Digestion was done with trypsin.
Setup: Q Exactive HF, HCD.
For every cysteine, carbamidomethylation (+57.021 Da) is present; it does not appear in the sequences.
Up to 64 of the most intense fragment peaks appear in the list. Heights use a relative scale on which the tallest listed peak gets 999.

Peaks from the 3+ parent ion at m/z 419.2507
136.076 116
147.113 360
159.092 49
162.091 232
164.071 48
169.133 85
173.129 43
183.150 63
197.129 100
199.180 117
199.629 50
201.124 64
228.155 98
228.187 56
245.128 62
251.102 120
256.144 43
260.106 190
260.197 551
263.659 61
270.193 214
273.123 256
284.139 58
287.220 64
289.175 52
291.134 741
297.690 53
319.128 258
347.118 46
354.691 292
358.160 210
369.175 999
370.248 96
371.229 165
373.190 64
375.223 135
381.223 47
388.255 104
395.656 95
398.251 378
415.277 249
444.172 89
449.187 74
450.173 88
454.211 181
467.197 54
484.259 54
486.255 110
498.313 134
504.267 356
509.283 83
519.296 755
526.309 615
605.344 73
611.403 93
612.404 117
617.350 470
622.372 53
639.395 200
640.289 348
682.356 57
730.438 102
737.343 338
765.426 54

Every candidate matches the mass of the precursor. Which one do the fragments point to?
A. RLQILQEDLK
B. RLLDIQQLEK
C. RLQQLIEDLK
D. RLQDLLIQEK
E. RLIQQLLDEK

Answer: C, RLQQLIEDLK. Ion matches (b and y): 7 for A, 3 for B, 12 for C, 4 for D and 5 for E.

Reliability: high, 99%
Explained peaks: {"y1": 147.11, "y2": 260.20, "y3": 375.22, "y4": 504.27, "y5": 617.35, "y6": 730.44, "b2": 270.19, "b3": 398.25, "b3²⁺": 199.63, "b4": 526.31, "b4²⁺": 263.66, "b5": 639.40, "y4-H2O": 486.26, "b3-NH3": 381.22, "b4-NH3": 509.28, "b5-NH3": 622.37, "a4": 498.31, "a5": 611.40, "internal IED": 358.16}